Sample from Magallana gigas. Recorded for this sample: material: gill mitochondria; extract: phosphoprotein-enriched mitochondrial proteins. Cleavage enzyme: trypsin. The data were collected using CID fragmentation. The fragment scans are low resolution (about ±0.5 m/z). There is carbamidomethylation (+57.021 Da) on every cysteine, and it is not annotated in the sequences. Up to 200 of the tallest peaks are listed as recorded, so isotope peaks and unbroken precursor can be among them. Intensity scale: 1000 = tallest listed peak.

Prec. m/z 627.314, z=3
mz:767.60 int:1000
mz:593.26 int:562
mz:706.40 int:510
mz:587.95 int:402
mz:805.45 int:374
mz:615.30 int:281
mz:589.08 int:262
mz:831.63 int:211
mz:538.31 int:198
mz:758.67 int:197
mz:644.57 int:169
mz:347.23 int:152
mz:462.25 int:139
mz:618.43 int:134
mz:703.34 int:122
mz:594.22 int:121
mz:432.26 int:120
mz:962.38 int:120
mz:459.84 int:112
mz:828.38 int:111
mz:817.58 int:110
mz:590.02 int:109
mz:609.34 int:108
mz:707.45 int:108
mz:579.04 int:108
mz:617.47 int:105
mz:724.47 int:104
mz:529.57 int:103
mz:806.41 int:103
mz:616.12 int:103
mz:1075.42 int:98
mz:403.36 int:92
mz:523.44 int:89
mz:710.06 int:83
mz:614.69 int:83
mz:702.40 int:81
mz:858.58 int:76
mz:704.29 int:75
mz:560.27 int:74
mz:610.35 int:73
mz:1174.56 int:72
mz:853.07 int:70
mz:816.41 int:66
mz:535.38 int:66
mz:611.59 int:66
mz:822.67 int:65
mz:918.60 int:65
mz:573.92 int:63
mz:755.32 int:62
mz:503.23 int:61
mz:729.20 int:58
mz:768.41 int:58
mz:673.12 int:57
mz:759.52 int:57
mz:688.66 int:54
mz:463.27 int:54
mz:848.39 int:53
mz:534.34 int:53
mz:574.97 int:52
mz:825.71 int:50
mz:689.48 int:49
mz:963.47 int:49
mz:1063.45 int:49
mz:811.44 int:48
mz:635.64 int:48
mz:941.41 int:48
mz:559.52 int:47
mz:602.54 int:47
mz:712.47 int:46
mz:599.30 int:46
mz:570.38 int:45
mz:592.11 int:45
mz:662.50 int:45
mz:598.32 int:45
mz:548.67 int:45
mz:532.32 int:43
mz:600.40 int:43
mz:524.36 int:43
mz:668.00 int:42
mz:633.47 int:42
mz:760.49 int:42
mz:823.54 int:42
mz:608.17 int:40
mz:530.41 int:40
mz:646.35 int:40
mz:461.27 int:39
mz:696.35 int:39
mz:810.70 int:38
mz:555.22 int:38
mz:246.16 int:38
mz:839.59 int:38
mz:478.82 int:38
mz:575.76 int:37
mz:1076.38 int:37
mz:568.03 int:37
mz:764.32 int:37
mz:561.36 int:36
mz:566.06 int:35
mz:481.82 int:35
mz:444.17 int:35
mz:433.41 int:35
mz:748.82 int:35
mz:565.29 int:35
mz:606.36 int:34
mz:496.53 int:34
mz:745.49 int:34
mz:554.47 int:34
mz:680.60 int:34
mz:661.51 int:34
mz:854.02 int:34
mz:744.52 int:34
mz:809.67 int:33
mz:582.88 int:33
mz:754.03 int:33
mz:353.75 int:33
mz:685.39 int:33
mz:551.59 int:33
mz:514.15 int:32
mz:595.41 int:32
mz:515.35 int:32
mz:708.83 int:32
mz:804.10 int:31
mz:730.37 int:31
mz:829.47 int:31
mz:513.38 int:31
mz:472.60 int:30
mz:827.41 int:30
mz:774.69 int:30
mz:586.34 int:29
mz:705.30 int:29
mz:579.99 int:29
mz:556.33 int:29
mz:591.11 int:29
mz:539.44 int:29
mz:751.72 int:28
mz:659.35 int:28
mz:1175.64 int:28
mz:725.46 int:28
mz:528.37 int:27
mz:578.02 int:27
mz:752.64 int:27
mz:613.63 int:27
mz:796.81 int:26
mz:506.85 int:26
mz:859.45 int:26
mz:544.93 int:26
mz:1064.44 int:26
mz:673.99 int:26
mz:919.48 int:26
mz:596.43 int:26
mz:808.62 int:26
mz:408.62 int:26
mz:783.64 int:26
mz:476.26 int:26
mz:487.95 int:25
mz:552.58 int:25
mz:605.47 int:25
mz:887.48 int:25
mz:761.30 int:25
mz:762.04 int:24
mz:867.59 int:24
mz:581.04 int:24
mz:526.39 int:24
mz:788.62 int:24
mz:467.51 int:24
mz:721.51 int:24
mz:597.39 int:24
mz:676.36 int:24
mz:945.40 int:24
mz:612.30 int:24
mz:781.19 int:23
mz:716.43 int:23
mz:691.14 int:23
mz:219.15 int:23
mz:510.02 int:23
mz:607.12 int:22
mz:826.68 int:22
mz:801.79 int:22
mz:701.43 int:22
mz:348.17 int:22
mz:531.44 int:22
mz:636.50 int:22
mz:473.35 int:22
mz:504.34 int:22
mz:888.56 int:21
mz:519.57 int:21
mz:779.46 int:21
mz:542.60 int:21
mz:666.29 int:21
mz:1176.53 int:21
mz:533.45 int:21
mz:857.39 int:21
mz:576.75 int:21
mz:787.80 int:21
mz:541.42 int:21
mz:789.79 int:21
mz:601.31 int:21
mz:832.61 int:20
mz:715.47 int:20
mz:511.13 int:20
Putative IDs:
1. SMQPGNSPYIVLMDSLK 99%
Modifications: none; Backbone bonds with an ion: 9 of 16; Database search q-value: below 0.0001; Measured neutral mass: 1878.920 Da
Matched peaks:
* 347.23 = y_3 +SLK
* 462.25 = y_4 +D
* 593.26 = y_5 +M
* 706.40 = y_6 +L
* 805.45 = y_7 +V
* 403.36 = y_7++
* 459.84 = y_8++ +I
* 831.63 = y_15++
* 219.15 = b_2 +SM
* 615.30 = b_6
* 702.40 = b_7 +S
* 962.38 = b_9 +PY
* 1075.42 = b_10 +I
* 538.31 = b_10++
* 1174.56 = b_11 +V
* 587.95 = b_11++
* 644.57 = b_12++ +L
* 710.06 = b_13++ or y_13-H2O++
* 767.60 = y_14++ or b_14++
* 463.27 = y_4 13C
* 594.22 = y_5 13C
* 616.12 = b_6 13C
* 707.45 = y_6 13C
* 806.41 = y_7 13C
* 963.47 = b_9 13C
* 1076.38 = b_10 13C
* 1175.64 = b_11 13C